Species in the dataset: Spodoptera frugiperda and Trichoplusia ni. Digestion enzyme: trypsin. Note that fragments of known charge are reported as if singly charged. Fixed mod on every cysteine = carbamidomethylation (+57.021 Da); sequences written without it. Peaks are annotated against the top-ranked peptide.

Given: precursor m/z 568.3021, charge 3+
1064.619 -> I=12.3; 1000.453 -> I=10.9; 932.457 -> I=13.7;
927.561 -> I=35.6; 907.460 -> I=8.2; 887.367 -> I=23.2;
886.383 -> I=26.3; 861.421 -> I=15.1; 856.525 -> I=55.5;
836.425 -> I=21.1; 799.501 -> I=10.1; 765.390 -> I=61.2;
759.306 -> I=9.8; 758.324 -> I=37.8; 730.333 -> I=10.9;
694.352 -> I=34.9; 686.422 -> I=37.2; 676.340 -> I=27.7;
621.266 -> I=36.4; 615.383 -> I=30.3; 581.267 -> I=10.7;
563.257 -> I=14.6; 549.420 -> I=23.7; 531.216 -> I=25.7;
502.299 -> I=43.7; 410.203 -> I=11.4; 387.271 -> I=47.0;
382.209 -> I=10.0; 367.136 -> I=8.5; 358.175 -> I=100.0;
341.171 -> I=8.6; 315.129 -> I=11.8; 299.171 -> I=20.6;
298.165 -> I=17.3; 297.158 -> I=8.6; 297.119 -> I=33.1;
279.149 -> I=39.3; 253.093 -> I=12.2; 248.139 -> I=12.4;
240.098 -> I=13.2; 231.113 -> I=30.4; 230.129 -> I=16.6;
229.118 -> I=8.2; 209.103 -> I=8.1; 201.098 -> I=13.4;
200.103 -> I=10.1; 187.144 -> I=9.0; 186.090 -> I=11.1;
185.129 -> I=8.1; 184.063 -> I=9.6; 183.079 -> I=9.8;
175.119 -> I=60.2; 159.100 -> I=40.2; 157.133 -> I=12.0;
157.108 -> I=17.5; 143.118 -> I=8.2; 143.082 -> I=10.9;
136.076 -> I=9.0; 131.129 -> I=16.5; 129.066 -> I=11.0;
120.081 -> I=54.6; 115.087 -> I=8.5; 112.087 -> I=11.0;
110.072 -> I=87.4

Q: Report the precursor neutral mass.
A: M = (m/z − 1.00728) × 3 = 1701.884 Da.

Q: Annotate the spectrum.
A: 175.119 y_1 +R, 387.271 y_3 +LV, 502.299 y_4 +D, 615.383 y_5 +L, 686.422 y_6 +A, 799.501 y_7 +L, 856.525 y_8 +G, 927.561 y_9 +A, 1064.619 y_10 +H, 157.108 y_1-18, 621.266 b_5-18, 758.324 b_6-18, 759.306 b_6-17, 886.383 b_8-18, 887.367 b_8-17, 1000.453 b_9-17, 248.139 a_2, 129.066 int(AG), 157.133 int(LA-28), 185.129 int(LA), 209.103 int(HA), 229.118 int(LD), 253.093 int(DH), 110.072 H immonium, 112.087 R-17 immonium, 120.081 F immonium

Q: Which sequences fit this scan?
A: QFTFDHAGLALDLVR (prob. 99%)

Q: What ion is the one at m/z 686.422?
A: m/z 686.422 corresponds to y_6, i.e. the last 6 residues (ALDLVR), charge 1+.

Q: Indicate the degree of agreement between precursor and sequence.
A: m/z (calc) = 568.3019; error = +0.4 ppm.